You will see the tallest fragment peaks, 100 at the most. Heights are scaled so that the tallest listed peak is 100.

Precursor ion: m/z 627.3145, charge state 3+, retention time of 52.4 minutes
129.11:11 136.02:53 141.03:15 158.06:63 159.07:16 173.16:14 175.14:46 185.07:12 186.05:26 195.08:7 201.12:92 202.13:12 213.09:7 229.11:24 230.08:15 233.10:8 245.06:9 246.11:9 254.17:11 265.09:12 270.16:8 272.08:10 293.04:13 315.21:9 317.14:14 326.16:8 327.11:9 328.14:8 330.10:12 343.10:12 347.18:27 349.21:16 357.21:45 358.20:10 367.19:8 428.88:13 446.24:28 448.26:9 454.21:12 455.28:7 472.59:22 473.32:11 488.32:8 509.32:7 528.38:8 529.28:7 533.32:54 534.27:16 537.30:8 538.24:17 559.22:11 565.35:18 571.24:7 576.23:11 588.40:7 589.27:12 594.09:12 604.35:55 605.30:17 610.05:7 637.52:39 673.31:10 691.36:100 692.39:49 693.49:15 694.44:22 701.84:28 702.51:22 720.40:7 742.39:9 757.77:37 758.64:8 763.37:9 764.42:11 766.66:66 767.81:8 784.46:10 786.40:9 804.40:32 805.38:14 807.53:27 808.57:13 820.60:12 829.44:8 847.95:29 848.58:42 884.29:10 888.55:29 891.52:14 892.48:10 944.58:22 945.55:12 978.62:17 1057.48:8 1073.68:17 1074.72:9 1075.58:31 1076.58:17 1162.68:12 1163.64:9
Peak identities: [(136.02, "imm(Y)"), (158.06, "a2"), (175.14, "y1"), (186.05, "b2"), (317.14, "y2"), (349.21, "b3"), (528.38, "b9-H2O++ or y8-H2O++"), (565.35, "y4"), (589.27, "b5-H2O"), (594.09, "y9++ or b10++"), (637.52, "y10++"), (694.44, "y5 or b6"), (701.84, "y11++"), (766.66, "y12++"), (807.53, "y6"), (808.57, "y6 isotope"), (847.95, "y13++"), (944.58, "y7"), (945.55, "y7 isotope"), (1073.68, "y8 or b9")]
Rank 1: NAYEESLEHLETFK[Methyl]R 90%
PTMs: methylation on K14; Error: +5.6 ppm; Explained intensity: 29%; Backbone bonds with an ion: 9 of 14; Precursor neutral mass: 1878.922 Da; Order taken from the database: N1-A2, S6-E8, L10-E11, T12-F13

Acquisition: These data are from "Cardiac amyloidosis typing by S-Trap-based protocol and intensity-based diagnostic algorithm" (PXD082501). The sample was taken from Homo sapiens. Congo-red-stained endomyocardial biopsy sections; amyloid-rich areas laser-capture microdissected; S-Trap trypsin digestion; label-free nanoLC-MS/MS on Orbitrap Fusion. Sample conditions: material: endomyocardial biopsy, amyloid-rich microdissected area; clinical group: cardiac amyloidosis; extract: S-Trap tryptic digest. Proteolysis was carried out with trypsin. Spectra were recorded on Orbitrap Fusion using HCD fragmentation. Fragments were measured at unit resolution, so match them within 0.5 m/z.